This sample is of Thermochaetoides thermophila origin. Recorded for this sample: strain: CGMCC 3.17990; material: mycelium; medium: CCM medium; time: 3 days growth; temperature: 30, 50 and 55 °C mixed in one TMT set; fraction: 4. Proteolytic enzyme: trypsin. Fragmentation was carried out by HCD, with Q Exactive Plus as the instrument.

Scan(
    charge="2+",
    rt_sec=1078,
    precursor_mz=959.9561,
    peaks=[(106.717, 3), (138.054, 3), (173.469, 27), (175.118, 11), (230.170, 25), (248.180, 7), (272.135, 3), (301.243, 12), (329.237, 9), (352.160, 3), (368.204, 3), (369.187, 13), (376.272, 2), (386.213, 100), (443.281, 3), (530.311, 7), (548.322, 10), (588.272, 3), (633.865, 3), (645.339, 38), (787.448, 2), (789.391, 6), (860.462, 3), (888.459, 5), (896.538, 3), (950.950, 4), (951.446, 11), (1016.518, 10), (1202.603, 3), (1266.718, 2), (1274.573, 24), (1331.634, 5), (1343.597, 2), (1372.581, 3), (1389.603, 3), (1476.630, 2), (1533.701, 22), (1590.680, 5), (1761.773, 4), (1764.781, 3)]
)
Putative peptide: [+229.1629]-VNSN[+0.9840]GSVQWESDPNR (confident)
Calculated monoisotopic mass: 1917.9020 Da | Share of listed intensity explained: 82% | Bond coverage: 11 of 14 | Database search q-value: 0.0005 | Protein: Glucoamylase (CTHT_0002240, G0RZA2) | Location: 633-647 | Species: Chaetomium thermophilum | Observed mass: 1917.898 Da
Matched peaks:
175.118: y1
230.170: cleaved tag
272.135: y2-NH3
301.243: a1
329.237: b1
368.204: y3-H2O
369.187: y3-NH3
386.213: y3
443.281: b2
530.311: b3
588.272: y5
645.339: b4
789.391: b6
860.462: a7
888.459: b7
950.950: prec-H2O^2
951.446: prec-NH3^2
1016.518: b8
1202.603: b9
1274.573: y11
1331.634: b10
1372.581: y12-NH3
1389.603: y12
1476.630: y13
1533.701: b12
1590.680: y14